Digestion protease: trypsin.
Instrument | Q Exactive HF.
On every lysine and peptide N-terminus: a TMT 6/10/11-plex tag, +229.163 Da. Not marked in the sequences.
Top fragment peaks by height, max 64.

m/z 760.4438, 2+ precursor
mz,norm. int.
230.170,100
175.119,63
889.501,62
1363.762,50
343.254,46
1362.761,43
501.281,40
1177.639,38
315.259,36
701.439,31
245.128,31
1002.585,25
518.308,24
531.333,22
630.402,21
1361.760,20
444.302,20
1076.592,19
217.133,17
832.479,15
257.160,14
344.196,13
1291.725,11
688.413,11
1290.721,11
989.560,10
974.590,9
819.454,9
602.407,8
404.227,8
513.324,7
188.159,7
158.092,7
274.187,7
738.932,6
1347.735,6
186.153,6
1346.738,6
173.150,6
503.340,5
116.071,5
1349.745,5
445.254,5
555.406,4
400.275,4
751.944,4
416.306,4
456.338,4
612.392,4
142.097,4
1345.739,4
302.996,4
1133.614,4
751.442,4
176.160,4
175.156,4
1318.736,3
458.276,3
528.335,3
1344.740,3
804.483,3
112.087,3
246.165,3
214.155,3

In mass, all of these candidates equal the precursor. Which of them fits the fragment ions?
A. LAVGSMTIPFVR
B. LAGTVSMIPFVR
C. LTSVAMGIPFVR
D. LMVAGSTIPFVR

It's C: LTSVAMGIPFVR.

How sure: confident
Explained peaks: 230.17 is tag ion; 175.12 is y1; 889.50 is b7; 343.25 is b1; 501.28 is y4-NH3; 1177.64 is y11; 315.26 is a1; 701.44 is b5; 245.13 is PF internal; 1002.59 is b8; 518.31 is y4; 531.33 is b3; 630.40 is b4; 444.30 is b2; 1076.59 is y10; 217.13 is PF-CO internal; 832.48 is b6; 257.16 is y2-NH3; 344.20 is PFV internal; 688.41 is y6; 989.56 is y9; 974.59 is a8; 819.45 is y7; 602.41 is a4; 404.23 is y3-NH3; 513.32 is b3-H2O; 158.09 is y1-NH3; 274.19 is y2; 503.34 is a3; 751.94 is precursor-H2O++ isotope; 416.31 is a2; 612.39 is b4-H2O; 751.44 is precursor-H2O++; 804.48 is a6; 112.09 is immonium R-NH3